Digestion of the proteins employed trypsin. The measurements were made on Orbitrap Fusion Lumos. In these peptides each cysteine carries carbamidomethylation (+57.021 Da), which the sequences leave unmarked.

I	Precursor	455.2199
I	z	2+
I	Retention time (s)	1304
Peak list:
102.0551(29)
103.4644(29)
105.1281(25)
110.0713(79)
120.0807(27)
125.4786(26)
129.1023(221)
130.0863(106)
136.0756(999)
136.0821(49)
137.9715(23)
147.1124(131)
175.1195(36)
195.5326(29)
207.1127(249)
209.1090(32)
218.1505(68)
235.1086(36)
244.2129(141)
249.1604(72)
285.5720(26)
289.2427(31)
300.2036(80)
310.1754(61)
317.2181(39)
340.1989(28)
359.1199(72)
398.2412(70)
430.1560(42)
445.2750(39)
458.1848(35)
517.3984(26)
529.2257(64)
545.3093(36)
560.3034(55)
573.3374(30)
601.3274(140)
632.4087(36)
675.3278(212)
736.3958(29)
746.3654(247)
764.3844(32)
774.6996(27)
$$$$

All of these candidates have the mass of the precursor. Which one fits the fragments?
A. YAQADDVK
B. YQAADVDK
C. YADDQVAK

Answer: C, YADDQVAK. Totals of matched b and y ions: 4 for A, 2 for B and 8 for C.

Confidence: almost certain
Matched peaks: y1-H2O (129.1023); y1-NH3 (130.0863); Y immonium (136.0756); y1 (147.1124); a2 (207.1127); y2 (218.1505); b2 (235.1086); y3 (317.2181); int DDQ (359.1199); int ADDQ (430.1560); y4 (445.2750); int DDQV (458.1848); y5 (560.3034); y6 (675.3278); y7 (746.3654)